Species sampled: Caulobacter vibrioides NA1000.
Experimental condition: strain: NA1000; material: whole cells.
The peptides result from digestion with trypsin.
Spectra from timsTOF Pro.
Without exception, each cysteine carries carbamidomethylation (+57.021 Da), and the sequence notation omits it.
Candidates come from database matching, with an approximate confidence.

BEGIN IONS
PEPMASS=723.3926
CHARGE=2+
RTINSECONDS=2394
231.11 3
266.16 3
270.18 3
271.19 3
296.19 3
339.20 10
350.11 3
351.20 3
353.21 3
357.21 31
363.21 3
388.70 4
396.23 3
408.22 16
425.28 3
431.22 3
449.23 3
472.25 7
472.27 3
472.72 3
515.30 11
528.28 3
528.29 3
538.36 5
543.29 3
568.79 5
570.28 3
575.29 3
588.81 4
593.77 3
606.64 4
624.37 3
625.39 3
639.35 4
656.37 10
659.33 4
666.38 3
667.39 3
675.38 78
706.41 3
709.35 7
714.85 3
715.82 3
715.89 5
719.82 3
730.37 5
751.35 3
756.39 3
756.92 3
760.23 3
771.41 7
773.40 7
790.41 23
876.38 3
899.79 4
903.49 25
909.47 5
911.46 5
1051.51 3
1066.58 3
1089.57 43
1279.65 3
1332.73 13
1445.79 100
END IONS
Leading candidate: DKIWLDPGIGFGK [near certain, 99%]
PTMs: none; Formula: C69H104N16O18; Explained intensity: 67%; Bonds covered: 6 of 12; Taxon: Caulobacter vibrioides; Measured neutral mass: 1444.771 Da; Stretches of unproven order: D1-I3, P7-I9, F11-K13
Peak annotations: p at 1445.79 | y7 at 675.38 | y10 at 1089.57 | b3 at 357.21 | y9 at 903.49 | y8 at 790.41 | y4 at 408.22 | a4 at 515.30 | b3-H2O at 339.20 | b5 at 656.37 | internal PGIGF at 472.25 | b6 at 771.41 | b5-NH3 at 639.35 | b4 at 543.29 | y3 at 351.20 | internal IWLD at 528.28